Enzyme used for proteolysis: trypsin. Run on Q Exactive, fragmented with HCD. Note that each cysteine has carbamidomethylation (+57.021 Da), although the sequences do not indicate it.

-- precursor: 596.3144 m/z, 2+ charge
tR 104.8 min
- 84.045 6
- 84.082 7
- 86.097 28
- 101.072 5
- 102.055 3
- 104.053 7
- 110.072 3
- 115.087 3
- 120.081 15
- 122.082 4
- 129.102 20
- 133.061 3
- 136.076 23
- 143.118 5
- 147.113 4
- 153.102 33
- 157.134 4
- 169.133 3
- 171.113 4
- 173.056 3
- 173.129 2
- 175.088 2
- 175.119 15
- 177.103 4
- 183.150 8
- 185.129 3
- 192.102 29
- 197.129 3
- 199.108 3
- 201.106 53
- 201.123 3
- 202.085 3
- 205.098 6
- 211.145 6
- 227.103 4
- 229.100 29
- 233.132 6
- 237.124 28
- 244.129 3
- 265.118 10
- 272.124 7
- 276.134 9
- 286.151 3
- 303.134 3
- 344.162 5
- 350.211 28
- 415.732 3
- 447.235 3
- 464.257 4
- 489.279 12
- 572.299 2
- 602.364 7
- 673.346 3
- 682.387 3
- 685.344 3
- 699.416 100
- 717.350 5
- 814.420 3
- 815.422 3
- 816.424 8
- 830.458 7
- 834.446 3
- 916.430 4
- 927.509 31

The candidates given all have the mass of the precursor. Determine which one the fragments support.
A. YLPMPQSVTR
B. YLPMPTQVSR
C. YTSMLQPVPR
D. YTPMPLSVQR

Selected: D, YTPMPLSVQR. b and y ions matched: 1 for A, 2 for B, 4 for C and 10 for D.

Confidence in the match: very strong
Peak identities: immonium Q-NH3 at 84.045 | immonium L/I at 86.097 | immonium Q at 101.072 | immonium M at 104.053 | immonium Y at 136.076 | internal TP-CO at 171.113 | internal LS-CO at 173.129 | y1 at 175.119 | internal PL-CO at 183.150 | internal TP at 199.108 | internal PM-CO at 201.106 | internal LS at 201.123 | internal PL at 211.145 | internal PM at 229.100 | a2 at 237.124 | b2 at 265.118 | y2-NH3 at 286.151 | b3-H2O at 344.162 | y6^2 at 350.211 | y7^2 at 415.732 | y8^2 at 464.257 | y4 at 489.279 | y5 at 602.364 | y6-NH3 at 682.387 | b6-H2O at 685.344 | y6 at 699.416 | y7 at 830.458 | y8 at 927.509